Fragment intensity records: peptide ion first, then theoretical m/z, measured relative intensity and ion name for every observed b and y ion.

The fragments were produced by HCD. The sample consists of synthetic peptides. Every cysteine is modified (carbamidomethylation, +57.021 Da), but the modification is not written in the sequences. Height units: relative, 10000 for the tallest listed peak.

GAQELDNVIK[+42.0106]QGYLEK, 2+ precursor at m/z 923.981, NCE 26
[129.066, 800] = b2
[147.113, 1100] = y1
[257.124, 2100] = b3
[276.155, 1500] = y2
[386.167, 3000] = b4
[389.239, 2100] = y3
[499.251, 1700] = b5
[552.303, 1100] = y4
[609.324, 4700] = y5
[614.278, 900] = b6
[728.321, 700] = b7
[737.383, 4099] = y6
[827.389, 2800] = b8
[850.928, 1100] = b15^2+
[859.952, 500] = y14^2+
[895.470, 200] = y15^2+
[907.488, 8198] = y7
[940.473, 1200] = b9
[1020.572, 10000] = y8
[1110.579, 800] = b10
[1119.641, 2500] = y9
[1233.684, 3501] = y10
[1238.638, 500] = b11
[1295.659, 200] = b12
[1348.711, 6802] = y11
[1458.722, 300] = b13
[1461.795, 3101] = y12
[1571.806, 200] = b14
[1590.837, 1400] = y13

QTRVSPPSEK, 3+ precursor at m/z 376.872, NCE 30
[147.113, 2979] = y1
[230.624, 213] = y4^2+
[276.155, 1489] = y2
[279.150, 2659] = y5^2+
[286.661, 213] = b5^2+
[363.187, 3403] = y3
[386.215, 532] = b3
[450.251, 638] = y8^2+
[460.240, 10000] = y4
[485.283, 213] = b4
[500.775, 1595] = y9^2+
[557.293, 4363] = y5
[572.315, 2234] = b5
[644.325, 425] = y6

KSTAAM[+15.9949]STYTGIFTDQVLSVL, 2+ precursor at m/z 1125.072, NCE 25
[216.134, 217] = b2
[231.170, 870] = y2
[317.182, 217] = b3
[318.202, 544] = y3
[388.219, 544] = b4
[431.286, 1305] = y4
[459.256, 652] = b5
[530.355, 544] = y5
[606.292, 1087] = b6
[614.798, 217] = b12^2+
[658.413, 326] = y6
[688.332, 544] = b13^2+
[693.324, 544] = b7
[738.856, 761] = b14^2+
[794.371, 1196] = b8
[796.369, 978] = b15^2+
[860.398, 6089] = b16^2+
[874.488, 652] = y8
[909.933, 10000] = b17^2+
[957.435, 3152] = b9
[966.475, 3586] = b18^2+
[1009.991, 2065] = b19^2+
[1021.556, 870] = y9
[1058.482, 1305] = b10
[1059.525, 2065] = b20^2+
[1115.504, 652] = b11
[1228.588, 3479] = b12
[1375.656, 1196] = b13
[1476.704, 217] = b14

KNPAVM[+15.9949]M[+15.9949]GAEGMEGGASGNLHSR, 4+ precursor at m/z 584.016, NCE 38
[175.119, 10000] = y1
[243.145, 1459] = b2
[262.151, 6251] = y2
[329.173, 2917] = b6^2+
[385.699, 2083] = y7^2+
[399.210, 6251] = y3
[411.235, 1459] = b4
[449.728, 833] = y9^2+
[478.239, 2083] = y10^2+
[510.303, 6251] = b5
[512.294, 2500] = y4
[542.760, 1459] = y11^2+
[626.337, 2500] = y5
[657.339, 4583] = b6
[683.358, 5209] = y6
[770.390, 9166] = y7
[841.427, 2709] = y8
[898.449, 3332] = y9
[955.470, 6664] = y10
[1084.513, 2500] = y11

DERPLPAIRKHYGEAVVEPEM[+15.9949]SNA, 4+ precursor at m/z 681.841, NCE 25
[204.098, 617] = y2
[245.077, 370] = b2
[291.130, 494] = y3
[438.165, 247] = y4
[554.962, 123] = b14^3+
[578.641, 617] = b15^3+
[611.664, 2346] = b16^3+
[644.687, 2715] = b17^3+
[664.261, 494] = y6
[687.701, 10000] = b18^3+
[720.052, 494] = b19^3+
[763.066, 4939] = b20^3+
[812.078, 1729] = b21^3+
[841.088, 617] = b22^3+
[867.458, 247] = b15^2+
[916.992, 494] = b16^2+
[966.526, 494] = b17^2+
[1031.047, 1235] = b18^2+

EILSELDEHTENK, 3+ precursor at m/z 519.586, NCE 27
[147.113, 400] = y1
[243.134, 900] = b2
[261.156, 700] = y2
[379.177, 400] = y6^2+
[436.691, 500] = y7^2+
[491.246, 600] = y4
[493.233, 2800] = y8^2+
[557.754, 2600] = y9^2+
[601.270, 10000] = y10^2+
[628.305, 400] = y5
[648.801, 700] = b11^2+
[657.812, 4900] = y11^2+
[757.348, 400] = y6
[872.374, 1000] = y7
[985.458, 800] = y8
[1114.501, 300] = y9
[1201.533, 100] = y10

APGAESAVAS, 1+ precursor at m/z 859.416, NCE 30
[226.119, 2800] = b3
[297.156, 2100] = b4
[426.198, 4399] = b5
[513.230, 4900] = b6
[584.267, 7700] = b7
[683.336, 10000] = b8
[754.373, 2400] = b9

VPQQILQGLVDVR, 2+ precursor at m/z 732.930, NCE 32
[175.119, 900] = y1
[197.128, 1100] = b2
[274.187, 10000] = y2
[325.187, 1000] = b3
[389.214, 1000] = y3
[453.246, 2000] = b4
[488.283, 600] = y4
[566.330, 1300] = b5
[601.367, 400] = y5
[634.870, 200] = y11^2+
[658.388, 3401] = y6
[679.414, 500] = b6
[683.396, 3501] = y12^2+
[786.447, 2600] = y7
[807.472, 300] = b7
[864.494, 200] = b8
[899.531, 4500] = y8
[977.578, 300] = b9
[1012.615, 2400] = y9
[1140.674, 2200] = y10
[1191.673, 300] = b11
[1268.732, 1200] = y11
[1365.785, 200] = y12

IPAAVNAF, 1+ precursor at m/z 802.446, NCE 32
[211.144, 2400] = b2
[237.123, 700] = y2
[282.181, 2900] = b3
[351.166, 600] = y3
[353.218, 10000] = b4
[450.235, 800] = y4
[452.287, 4099] = b5
[566.330, 3000] = b6
[637.367, 2600] = b7
[689.362, 2100] = y7

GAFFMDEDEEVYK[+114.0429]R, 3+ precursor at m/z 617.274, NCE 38
[129.066, 900] = b2
[175.119, 4099] = y1
[276.134, 1899] = b3
[417.257, 2700] = y2
[580.320, 10000] = y3
[679.389, 5698] = y4
[808.431, 3701] = y5
[937.474, 2400] = y6
[1052.501, 2800] = y7
[1181.543, 1100] = y8
[1296.570, 2000] = y9
[1427.611, 400] = y10

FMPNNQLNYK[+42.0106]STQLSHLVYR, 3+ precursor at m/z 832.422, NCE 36
[175.119, 3501] = y1
[279.116, 700] = b2
[338.182, 5400] = y2
[344.200, 800] = y5^2+
[437.251, 3899] = y3
[550.335, 5000] = y4
[602.328, 500] = y10^2+
[687.394, 6099] = y5
[774.426, 7202] = y6
[825.934, 600] = y13^2+
[861.419, 900] = b14^2+
[887.510, 6099] = y7
[1015.568, 3201] = y8
[1116.616, 3501] = y9
[1203.648, 10000] = y10
[1373.754, 3000] = y11
[1536.817, 1000] = y12
[1650.860, 1899] = y13

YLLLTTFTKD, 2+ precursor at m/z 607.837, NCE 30
[262.140, 1200] = y2
[277.155, 10000] = b2
[363.187, 1200] = y3
[390.239, 2500] = b3
[510.256, 900] = y4
[611.304, 1200] = y5
[712.351, 4600] = y6
[825.435, 4500] = y7
[938.519, 7998] = y8
[1051.603, 1100] = y9